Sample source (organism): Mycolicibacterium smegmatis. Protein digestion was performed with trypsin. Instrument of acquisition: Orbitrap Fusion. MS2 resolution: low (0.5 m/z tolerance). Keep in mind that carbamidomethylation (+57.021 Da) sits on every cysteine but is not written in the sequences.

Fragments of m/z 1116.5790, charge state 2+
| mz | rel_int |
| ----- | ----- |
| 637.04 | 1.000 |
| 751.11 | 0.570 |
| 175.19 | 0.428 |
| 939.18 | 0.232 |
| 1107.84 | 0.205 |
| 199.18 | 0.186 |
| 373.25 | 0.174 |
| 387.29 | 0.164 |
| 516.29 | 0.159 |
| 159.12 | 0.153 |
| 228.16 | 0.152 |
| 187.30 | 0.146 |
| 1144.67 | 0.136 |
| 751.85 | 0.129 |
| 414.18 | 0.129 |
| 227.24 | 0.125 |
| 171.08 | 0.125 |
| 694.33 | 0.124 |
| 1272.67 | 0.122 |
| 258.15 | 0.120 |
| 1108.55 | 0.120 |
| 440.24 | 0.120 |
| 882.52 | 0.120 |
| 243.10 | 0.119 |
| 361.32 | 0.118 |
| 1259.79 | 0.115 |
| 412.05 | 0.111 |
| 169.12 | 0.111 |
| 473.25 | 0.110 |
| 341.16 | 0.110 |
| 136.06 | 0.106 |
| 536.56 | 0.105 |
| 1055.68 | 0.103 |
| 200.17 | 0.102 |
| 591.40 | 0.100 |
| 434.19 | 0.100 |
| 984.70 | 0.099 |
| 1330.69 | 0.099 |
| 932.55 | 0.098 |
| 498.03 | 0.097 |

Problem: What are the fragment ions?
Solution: 175.19 y1+ +R, 387.29 y3+ +VI, 516.29 y4+ +E, 1272.67 y11+, 637.04 y11++, 694.33 y12++ +D, 751.11 y13++ +I, 939.18 y16++ +NFD, 227.24 b2+ +LI, 1055.68 y9-NH3+, 199.18 a2+, 932.55 a8+, 1107.84 precursor-H2O++, 1108.55 precursor-NH3++

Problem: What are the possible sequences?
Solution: LIENFDIDAEAESLREVIR 99%

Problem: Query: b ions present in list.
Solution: b2.